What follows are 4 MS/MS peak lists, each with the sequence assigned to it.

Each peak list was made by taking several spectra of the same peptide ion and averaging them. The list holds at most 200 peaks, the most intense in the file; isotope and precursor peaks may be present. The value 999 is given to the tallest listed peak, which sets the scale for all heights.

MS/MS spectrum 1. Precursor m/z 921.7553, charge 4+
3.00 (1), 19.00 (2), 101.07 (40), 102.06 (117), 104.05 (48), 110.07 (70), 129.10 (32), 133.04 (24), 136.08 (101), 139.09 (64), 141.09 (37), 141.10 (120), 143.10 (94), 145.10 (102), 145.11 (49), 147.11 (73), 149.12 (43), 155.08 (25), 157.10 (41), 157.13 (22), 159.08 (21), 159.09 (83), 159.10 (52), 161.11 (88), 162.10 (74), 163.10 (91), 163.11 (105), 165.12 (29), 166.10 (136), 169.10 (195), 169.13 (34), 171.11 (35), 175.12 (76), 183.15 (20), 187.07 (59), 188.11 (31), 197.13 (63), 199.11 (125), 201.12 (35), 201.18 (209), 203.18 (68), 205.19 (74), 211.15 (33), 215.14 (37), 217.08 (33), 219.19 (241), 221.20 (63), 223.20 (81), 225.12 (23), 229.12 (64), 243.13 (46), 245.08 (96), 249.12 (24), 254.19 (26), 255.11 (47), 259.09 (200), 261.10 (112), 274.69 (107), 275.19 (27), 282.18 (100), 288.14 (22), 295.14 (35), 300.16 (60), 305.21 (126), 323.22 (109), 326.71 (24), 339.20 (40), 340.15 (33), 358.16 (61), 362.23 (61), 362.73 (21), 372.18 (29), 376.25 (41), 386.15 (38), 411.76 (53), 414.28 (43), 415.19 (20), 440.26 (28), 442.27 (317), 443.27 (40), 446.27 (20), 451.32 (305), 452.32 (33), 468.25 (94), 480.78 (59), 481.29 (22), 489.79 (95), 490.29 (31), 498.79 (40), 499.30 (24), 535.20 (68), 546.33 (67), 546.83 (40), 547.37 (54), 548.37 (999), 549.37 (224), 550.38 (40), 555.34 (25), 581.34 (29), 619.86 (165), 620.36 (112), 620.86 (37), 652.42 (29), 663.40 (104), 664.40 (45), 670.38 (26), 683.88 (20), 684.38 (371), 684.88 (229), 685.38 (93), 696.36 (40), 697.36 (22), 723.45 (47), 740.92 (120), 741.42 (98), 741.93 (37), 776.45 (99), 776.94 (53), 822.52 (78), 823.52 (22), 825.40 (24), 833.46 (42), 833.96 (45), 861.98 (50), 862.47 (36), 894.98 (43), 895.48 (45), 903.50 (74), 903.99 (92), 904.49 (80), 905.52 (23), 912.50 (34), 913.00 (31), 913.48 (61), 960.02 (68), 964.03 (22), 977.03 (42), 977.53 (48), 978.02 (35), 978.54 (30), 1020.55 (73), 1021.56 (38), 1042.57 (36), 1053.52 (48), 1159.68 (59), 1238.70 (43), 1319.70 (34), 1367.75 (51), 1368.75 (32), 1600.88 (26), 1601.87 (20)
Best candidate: [iTRAQ8plex]-HPLAVSSLEELANGTFLPAIGEIDELDPK[iTRAQ8plex]
Match probability: 0.99
Close rivals: -
Formula: C152[13C]14H267N39[15N]2O52
Calculated monoisotopic mass: 3682.9919 Da
Order taken from the database: P2-L3, A12-N13, F16-L17, P18-I20, G21-I23, E25-L26
Interpreted peaks: 548.37 -> y2, 684.38 -> b10++, 442.27 -> b1, 451.32 -> y1, 684.88 -> b10++ isotope, 549.37 -> y2 isotope, 259.09 -> internal-EE, 169.10 -> internal-PA, 619.86 -> b9++, 305.21 -> intact tag, 740.92 -> b11++, 141.10 -> internal-PA-CO, 102.06 -> immonium E, 620.36 -> b9++ isotope, 274.69 -> y2++, 663.40 -> y3, 282.18 -> internal-PLA, 741.42 -> b11++ isotope, 245.08 -> internal-DE, 489.79 -> b7-H2O++, 468.25 -> internal-PAIGE, 685.38 -> b10++ 2nd isotope, 903.99 -> b15-NH3++, 904.49 -> b15-NH3++ isotope, 822.52 -> b5, 903.50 -> b15-H2O++, 1020.55 -> y6, 110.07 -> immonium H, 546.33 -> b8-H2O++, 229.12 -> internal-ID, 358.16 -> internal-EID, 362.23 -> b4++, 300.16 -> internal-IGE, 187.07 -> internal-GE, 411.76 -> b5++, 1367.75 -> b10, 861.98 -> b14++, 977.53 -> b16-H2O++ isotope, 723.45 -> b4, 243.13 -> internal-LE, 833.96 -> b13++ isotope, 664.40 -> y3 isotope, 1238.70 -> b9, 414.28 -> a1, 833.46 -> b13++, 977.03 -> b16-H2O++, 550.38 -> y2 2nd isotope, 443.27 -> b1 isotope, 498.79 -> b7++, 339.20 -> internal-PAIG, 546.83 -> b8-H2O++ isotope, 1021.56 -> y6 isotope, 215.14 -> internal-LE-CO, 741.93 -> b11++ 2nd isotope, 620.86 -> b9++ 2nd isotope, 862.47 -> b14++ isotope, 1042.57 -> b17++, 171.11 -> internal-AV, 978.02 -> b16-H2O++ 2nd isotope, 201.12 -> internal-SL, 912.50 -> b15++, 1319.70 -> y9, 217.08 -> internal-DE-CO, 211.15 -> internal-PL, 452.32 -> y1 isotope, 340.15 -> internal-EID-H2O, 1368.75 -> b10 isotope, 490.29 -> b7-H2O++ isotope, 913.00 -> b15++ isotope, 372.18 -> internal-LEE, 652.42 -> b3, 581.34 -> internal-PAIGEI, 275.19 -> y2++ isotope, 1600.88 -> y12, 555.34 -> b8++, 326.71 -> b3++, 499.30 -> b7++ isotope, 249.12 -> internal-TF, 905.52 -> y5, 225.12 -> internal-LE-H2O, 823.52 -> b5 isotope, 159.08 -> internal-GT, 362.73 -> b4++ isotope, 446.27 -> b6-H2O++, 415.19 -> internal-GEID, 1601.87 -> y12 isotope, 183.15 -> internal-PL-CO

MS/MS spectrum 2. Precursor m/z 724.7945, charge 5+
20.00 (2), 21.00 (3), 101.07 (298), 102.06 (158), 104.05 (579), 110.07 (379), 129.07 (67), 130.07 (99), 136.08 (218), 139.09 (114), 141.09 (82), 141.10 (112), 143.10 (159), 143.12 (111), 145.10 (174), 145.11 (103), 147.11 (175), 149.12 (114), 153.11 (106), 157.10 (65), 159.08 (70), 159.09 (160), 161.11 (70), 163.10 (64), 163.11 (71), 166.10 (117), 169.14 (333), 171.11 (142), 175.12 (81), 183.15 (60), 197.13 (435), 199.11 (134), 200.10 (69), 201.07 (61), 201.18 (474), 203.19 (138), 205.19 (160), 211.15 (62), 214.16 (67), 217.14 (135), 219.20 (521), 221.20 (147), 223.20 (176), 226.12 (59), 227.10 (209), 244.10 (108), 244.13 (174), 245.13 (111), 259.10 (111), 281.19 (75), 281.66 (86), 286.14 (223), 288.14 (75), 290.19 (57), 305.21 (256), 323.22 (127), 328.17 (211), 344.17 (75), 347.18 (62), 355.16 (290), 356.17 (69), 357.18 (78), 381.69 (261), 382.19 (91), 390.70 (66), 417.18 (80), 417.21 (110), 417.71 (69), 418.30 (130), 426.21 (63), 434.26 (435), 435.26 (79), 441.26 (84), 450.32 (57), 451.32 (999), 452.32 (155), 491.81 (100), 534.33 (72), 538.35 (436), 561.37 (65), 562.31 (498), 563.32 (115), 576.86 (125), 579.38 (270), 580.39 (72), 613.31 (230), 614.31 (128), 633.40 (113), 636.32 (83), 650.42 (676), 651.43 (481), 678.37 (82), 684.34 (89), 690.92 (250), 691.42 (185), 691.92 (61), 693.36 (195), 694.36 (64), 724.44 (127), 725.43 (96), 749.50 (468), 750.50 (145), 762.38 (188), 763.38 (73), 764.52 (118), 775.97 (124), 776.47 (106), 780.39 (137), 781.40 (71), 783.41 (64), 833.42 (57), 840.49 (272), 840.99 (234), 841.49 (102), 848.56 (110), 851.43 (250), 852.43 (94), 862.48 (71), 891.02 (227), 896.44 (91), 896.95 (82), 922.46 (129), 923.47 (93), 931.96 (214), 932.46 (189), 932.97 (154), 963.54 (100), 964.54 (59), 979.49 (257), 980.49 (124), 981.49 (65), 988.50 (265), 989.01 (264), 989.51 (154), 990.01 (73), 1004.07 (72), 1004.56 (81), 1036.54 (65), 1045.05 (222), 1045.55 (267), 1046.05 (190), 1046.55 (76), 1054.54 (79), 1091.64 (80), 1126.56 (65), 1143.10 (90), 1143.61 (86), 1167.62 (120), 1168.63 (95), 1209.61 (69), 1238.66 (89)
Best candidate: [iTRAQ8plex]-EQMSAAGFTLAGADHAIIPVMLGDAVVAQK[iTRAQ8plex]
Match probability: 0.99
Close rivals: -
Formula: C146[13C]14H263N41[15N]2O47S2
Calculated monoisotopic mass: 3618.9363 Da
Order taken from the database: T9-H15, P19-V20, M21-L22, G23-A25
Interpreted peaks: 451.32 -> y1, 650.42 -> y3, 104.05 -> immonium M, 562.31 -> b2, 651.43 -> y3 isotope, 749.50 -> y4, 434.26 -> b1, 110.07 -> immonium H, 101.07 -> immonium Q, 579.38 -> y2, 1045.55 -> b18++ isotope, 988.50 -> b17++, 989.01 -> b17++ isotope, 979.49 -> b7, 305.21 -> intact tag, 851.43 -> b5, 613.31 -> internal-PVMLGD, 286.14 -> internal-LGD, 1045.05 -> b18++, 931.96 -> b16++, 328.17 -> internal-PVM, 693.36 -> b3, 1046.05 -> b18++ 2nd isotope, 932.46 -> b16++ isotope, 762.38 -> b4-H2O, 102.06 -> immonium E, 452.32 -> y1 isotope, 989.51 -> b17++ 2nd isotope, 932.97 -> b16++ 2nd isotope, 750.50 -> y4 isotope, 780.39 -> b4, 922.46 -> b6, 614.31 -> internal-PVMLGD isotope, 980.49 -> b7 isotope, 563.32 -> b2 isotope, 633.40 -> y3-NH3, 848.56 -> y5, 244.10 -> internal-GAD, 852.43 -> b5 isotope, 923.47 -> b6 isotope, 896.44 -> b15++, 1143.10 -> b20++, 1143.61 -> b20++ isotope, 441.26 -> internal-IPVM, 896.95 -> b15++ isotope, 417.18 -> internal-MLGD, 1091.64 -> y8, 435.26 -> b1 isotope, 357.18 -> internal-LGDA, 1046.55 -> b18++ 3rd isotope, 763.38 -> b4-H2O isotope, 990.01 -> b17++ 3rd isotope, 534.33 -> a2, 580.39 -> y2 isotope, 781.40 -> b4 isotope, 200.10 -> internal-AAG, 1209.61 -> b9-H2O, 1126.56 -> b8, 1036.54 -> b18-NH3++, 561.37 -> y2-H2O, 981.49 -> b7 2nd isotope, 694.36 -> b3 isotope, 833.42 -> b5-H2O, 290.19 -> y2++

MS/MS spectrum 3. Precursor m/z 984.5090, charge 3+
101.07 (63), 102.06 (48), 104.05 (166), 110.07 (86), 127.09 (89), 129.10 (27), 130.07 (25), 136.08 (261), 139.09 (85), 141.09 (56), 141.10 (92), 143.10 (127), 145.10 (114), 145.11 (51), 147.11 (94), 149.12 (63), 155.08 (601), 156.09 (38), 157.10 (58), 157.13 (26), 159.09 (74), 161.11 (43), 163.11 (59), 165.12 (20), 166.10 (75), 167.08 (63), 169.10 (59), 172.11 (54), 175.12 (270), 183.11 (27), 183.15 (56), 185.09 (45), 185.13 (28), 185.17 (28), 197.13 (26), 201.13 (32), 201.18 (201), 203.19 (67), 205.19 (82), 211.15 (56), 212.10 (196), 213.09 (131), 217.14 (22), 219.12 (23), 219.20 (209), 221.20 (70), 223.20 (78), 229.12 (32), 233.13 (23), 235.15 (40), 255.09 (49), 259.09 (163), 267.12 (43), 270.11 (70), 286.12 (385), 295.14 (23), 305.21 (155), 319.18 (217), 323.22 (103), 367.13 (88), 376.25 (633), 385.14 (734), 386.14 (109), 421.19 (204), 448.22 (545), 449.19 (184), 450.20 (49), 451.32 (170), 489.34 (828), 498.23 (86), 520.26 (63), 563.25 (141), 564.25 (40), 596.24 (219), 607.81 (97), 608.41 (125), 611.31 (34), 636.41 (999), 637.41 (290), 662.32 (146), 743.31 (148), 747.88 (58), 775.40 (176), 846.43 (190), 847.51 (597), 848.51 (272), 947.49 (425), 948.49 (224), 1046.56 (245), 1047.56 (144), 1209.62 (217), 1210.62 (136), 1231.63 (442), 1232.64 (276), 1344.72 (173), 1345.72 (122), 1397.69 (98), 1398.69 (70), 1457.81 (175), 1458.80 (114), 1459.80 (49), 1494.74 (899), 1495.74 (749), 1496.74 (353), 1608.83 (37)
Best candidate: [iTRAQ8plex]-AIFPNPN[Deamidated]GDLLPGMYVTALVDEGSR
Match probability: 0.99
Close rivals: -
Formula: C125[13C]7H207N32[15N]O41S
Calculated monoisotopic mass: 2950.5053 Da
Order taken from the database: P4-N5, P6-D9, G13-M14, T17-A18, G23-S24
Interpreted peaks: 636.41 -> b3, 1494.74 -> y14, 489.34 -> b2, 1495.74 -> y14 isotope, 385.14 -> internal-PN[Deamidated]GD, 376.25 -> b1, 155.08 -> internal-PG, 847.51 -> b5, 448.22 -> y4, 1231.63 -> b9, 947.49 -> y9, 286.12 -> internal-PGM, 1496.74 -> y14 2nd isotope, 637.41 -> b3 isotope, 1232.64 -> b9 isotope, 848.51 -> b5 isotope, 175.12 -> y1, 136.08 -> immonium Y, 1046.56 -> y10, 948.49 -> y9 isotope, 596.24 -> internal-PNPN[Deamidated]GD, 319.18 -> y3, 1209.62 -> y11, 212.10 -> internal-PN, 449.19 -> internal-PGMY, 775.40 -> y7, 1457.81 -> b11, 1344.72 -> b10, 104.05 -> immonium M, 305.21 -> intact tag, 662.32 -> y6, 1047.56 -> y10 isotope, 563.25 -> y5, 1210.62 -> y11 isotope, 213.09 -> internal-PN[Deamidated], 608.41 -> a3, 1345.72 -> b10 isotope, 1458.80 -> b11 isotope, 386.14 -> internal-PN[Deamidated]GD isotope, 1397.69 -> y13, 127.09 -> internal-PG-CO, 498.23 -> internal-PN[Deamidated]GDL, 270.11 -> internal-PN[Deamidated]G, 1398.69 -> y13 isotope, 747.88 -> y14++, 183.15 -> internal-LP-CO, 211.15 -> internal-LP, 450.20 -> internal-PGMY isotope, 1459.80 -> b11 2nd isotope, 102.06 -> immonium E, 185.09 -> internal-PN[Deamidated]-CO, 564.25 -> y5 isotope, 156.09 -> internal-PG isotope, 611.31 -> internal-PN[Deamidated]GDLL, 229.12 -> internal-DL, 201.13 -> internal-VT, 185.13 -> internal-AL, 183.11 -> internal-VT-H2O, 157.13 -> internal-AL-CO

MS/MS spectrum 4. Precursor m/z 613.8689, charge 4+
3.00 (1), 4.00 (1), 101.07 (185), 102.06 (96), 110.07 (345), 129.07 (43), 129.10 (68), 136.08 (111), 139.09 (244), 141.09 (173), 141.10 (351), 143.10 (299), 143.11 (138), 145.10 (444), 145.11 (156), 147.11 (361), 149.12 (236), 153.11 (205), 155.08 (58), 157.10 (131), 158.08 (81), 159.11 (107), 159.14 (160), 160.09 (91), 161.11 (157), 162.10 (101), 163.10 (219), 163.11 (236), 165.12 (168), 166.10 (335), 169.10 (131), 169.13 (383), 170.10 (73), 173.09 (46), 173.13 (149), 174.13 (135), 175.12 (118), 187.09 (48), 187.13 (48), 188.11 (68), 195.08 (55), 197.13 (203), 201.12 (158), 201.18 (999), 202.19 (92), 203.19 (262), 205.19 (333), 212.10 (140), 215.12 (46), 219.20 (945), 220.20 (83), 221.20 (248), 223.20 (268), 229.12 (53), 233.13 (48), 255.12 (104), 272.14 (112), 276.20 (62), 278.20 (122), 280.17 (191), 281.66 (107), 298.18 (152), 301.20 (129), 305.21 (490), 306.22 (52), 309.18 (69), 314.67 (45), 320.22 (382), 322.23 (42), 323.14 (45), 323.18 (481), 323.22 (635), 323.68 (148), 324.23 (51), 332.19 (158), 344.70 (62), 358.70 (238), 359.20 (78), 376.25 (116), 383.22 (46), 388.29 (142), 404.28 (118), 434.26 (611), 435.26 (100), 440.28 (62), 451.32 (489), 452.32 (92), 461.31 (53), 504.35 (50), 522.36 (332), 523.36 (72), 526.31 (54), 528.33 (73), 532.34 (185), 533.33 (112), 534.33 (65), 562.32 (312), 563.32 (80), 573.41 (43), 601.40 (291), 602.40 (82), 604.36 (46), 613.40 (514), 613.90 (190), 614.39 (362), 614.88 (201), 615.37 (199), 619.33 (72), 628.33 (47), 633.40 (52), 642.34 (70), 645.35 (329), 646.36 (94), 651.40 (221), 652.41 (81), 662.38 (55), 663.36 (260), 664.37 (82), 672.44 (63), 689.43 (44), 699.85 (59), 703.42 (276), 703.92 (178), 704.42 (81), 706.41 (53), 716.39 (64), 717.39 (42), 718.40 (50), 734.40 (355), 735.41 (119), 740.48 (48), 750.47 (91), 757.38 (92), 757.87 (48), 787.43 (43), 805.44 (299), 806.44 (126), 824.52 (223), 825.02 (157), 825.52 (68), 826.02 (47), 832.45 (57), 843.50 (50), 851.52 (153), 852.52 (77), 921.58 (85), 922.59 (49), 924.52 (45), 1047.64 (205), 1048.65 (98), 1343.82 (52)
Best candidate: [iTRAQ8plex]-EQTAAPAK[iTRAQ8plex]PVTVEAK[iTRAQ8plex]
Match probability: 0.99
Close rivals: -
Formula: C88[13C]21H186N27[15N]3O32
Calculated monoisotopic mass: 2451.4465 Da
Order taken from the database: P6-A7, P9-V10
Interpreted peaks: 434.26 -> b1, 305.21 -> intact tag, 451.32 -> y1, 734.40 -> b4, 522.36 -> y2, 645.35 -> b3-H2O, 562.32 -> b2, 805.44 -> b5, 601.40 -> internal-PAK[iTRAQ8plex], 703.42 -> b8++, 663.36 -> b3, 824.52 -> y10++, 651.40 -> y3, 1047.64 -> y7, 280.17 -> internal-PVT-H2O, 101.07 -> immonium Q, 703.92 -> b8++ isotope, 825.02 -> y10++ isotope, 851.52 -> y5, 298.18 -> internal-PVT, 806.44 -> b5 isotope, 735.41 -> b4 isotope, 435.26 -> b1 isotope, 1048.65 -> y7 isotope, 102.06 -> immonium E, 646.36 -> b3-H2O isotope, 452.32 -> y1 isotope, 750.47 -> y4, 664.37 -> b3 isotope, 602.40 -> internal-PAK[iTRAQ8plex] isotope, 652.41 -> y3 isotope, 704.42 -> b8++ 2nd isotope, 563.32 -> b2 isotope, 852.52 -> y5 isotope, 523.36 -> y2 isotope, 825.52 -> y10++ 2nd isotope, 716.39 -> b4-H2O, 672.44 -> internal-APAK[iTRAQ8plex], 706.41 -> a4, 633.40 -> y3-H2O, 306.22 -> intact tag isotope, 504.35 -> y2-H2O, 740.48 -> y8++, 826.02 -> y10++ 3rd isotope, 787.43 -> b5-H2O, 717.39 -> b4-H2O isotope

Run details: Sampled organism(s): Escherichia coli. Fragmentation used: HCD.